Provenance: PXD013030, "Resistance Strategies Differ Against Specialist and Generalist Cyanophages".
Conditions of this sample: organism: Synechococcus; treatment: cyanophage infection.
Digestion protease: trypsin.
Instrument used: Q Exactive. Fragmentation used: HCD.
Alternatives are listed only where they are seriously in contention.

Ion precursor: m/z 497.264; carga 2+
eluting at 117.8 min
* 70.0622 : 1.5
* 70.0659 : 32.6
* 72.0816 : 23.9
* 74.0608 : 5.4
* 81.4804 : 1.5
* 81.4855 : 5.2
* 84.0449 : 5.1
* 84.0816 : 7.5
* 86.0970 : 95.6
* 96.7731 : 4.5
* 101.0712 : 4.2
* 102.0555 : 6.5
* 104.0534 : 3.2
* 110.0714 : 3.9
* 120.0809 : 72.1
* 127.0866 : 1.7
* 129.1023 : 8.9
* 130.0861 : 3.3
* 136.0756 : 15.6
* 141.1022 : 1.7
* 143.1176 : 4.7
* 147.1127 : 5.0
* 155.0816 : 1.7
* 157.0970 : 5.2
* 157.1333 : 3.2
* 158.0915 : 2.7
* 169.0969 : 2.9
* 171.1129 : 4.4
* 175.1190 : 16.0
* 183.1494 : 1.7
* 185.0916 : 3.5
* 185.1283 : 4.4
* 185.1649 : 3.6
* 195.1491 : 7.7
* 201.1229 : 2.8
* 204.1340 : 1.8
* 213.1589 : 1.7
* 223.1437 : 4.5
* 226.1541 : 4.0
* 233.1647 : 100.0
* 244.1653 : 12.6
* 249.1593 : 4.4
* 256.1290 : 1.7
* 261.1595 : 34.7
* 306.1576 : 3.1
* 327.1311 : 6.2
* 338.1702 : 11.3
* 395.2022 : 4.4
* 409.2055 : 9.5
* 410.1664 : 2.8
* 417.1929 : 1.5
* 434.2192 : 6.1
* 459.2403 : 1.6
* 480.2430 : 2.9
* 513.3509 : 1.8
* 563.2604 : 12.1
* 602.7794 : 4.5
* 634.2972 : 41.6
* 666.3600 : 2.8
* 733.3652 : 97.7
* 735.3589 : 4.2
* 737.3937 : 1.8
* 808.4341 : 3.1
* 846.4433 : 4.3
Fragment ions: 175.12 y1 +R; 306.16 y2 +M; 434.22 y3 +Q; 563.26 y4 +E; 634.30 y5 +A; 733.37 y6 +V; 846.44 y7 +I; 261.16 b2 +FI; 158.09 y1-NH3; 417.19 y3-NH3; 233.16 a2; 143.12 internal VA-CO; 171.11 internal VA; 185.16 internal IV-CO; 213.16 internal IV; 72.08 imm V; 84.04 imm E-H2O; 86.10 imm L/I; 101.07 imm Q; 102.06 imm E; 104.05 imm M; 120.08 imm F
Peptide call: FIVAEQMR - 0.99
Modifications: none | Molecular formula: C44H72N12O12S | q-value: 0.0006 | Precursor neutral mass: 992.513 Da